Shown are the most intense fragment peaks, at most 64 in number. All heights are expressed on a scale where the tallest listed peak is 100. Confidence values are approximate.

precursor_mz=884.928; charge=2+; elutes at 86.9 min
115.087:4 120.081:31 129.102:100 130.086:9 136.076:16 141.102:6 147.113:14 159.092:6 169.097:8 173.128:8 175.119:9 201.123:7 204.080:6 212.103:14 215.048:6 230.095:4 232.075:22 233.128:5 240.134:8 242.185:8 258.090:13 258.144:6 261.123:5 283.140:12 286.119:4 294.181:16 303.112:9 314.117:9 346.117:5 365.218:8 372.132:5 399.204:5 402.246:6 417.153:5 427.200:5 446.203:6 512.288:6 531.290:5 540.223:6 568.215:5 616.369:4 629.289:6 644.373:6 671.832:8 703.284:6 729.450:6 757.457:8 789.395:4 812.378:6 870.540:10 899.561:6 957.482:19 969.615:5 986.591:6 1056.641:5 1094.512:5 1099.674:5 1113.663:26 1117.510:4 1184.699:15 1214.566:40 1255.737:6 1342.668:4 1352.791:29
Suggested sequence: C[Pyro-carbamidomethyl]GLIKPC[Carbamidomethyl]PANYFAFK
How sure: more likely than not, 70%
Other possibilities: none of these [less likely, 30%]
Observed mass: 1767.841 Da
Peak labels: 129.102 = y1-H2O+, 1214.566 = y10+, 120.081 = Imm-F, 957.482 = y8+, 136.076 = Imm-Y, 294.181 = y2+, 147.113 = y1+, 283.140 = internal PAN, 130.086 = y1-NH3+, 314.117 = b3+, 365.218 = y3+, 671.832 = y11++, 446.203 = internal PANY, 703.284 = internal PC[Carbamidomethyl]PANY, 540.223 = internal PC[Carbamidomethyl]PAN, 512.288 = y4+, 812.378 = b7+, 629.289 = b11++, 399.204 = a4+, 427.200 = b4+, 1094.512 = b10+, 1342.668 = y11+, 286.119 = a3+, 1117.510 = y9+, 789.395 = y6+

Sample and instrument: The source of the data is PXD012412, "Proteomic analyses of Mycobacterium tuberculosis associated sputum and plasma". The study's record names Mycobacterium tuberculosis and Homo sapiens. Conditions of this sample: extract: FASP tryptic digest. Enzyme used for proteolysis: trypsin. Acquisition details: instrument Q Exactive, fragmentation HCD.